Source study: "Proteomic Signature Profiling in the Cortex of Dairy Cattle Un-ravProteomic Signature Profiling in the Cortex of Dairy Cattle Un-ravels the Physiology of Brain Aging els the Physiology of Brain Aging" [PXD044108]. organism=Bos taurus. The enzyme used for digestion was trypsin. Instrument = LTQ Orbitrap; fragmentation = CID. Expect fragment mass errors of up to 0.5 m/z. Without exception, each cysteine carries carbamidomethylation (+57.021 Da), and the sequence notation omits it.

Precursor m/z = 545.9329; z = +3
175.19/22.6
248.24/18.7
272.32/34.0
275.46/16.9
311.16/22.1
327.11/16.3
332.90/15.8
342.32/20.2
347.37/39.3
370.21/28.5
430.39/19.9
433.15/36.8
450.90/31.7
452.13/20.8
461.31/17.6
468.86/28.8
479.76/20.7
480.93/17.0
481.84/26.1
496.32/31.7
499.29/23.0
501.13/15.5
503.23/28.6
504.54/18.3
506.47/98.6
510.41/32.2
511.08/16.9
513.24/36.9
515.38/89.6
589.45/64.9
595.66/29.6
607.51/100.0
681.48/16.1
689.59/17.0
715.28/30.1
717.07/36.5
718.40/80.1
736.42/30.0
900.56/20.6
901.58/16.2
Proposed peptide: KAETTPSGQEGTSSAGK
Match confidence: 0.99
Could also be: none
Mods: none | Theoretical neutral mass: 1634.7748 Da | Mass error: +1.3 ppm | Cleavages seen: 7 of 16 | Species: Bos taurus | Observed mass: 1634.777 Da | Order not shown by the fragments: K1-T4, T5-S7, G11-S14, G16-K17
Identified fragments: 607.51 is y7 | 506.47 is b10-H2O^2 | 515.38 is b10^2 | 513.24 is b5-H2O | 433.15 is y9^2 | 717.07 is b15^2 | 450.90 is b9^2 | 715.28 is b7 | 736.42 is y8 | 311.16 is b3-H2O | 900.56 is b9 | 430.39 is b4 | 461.31 is y10^2 | 681.48 is b14^2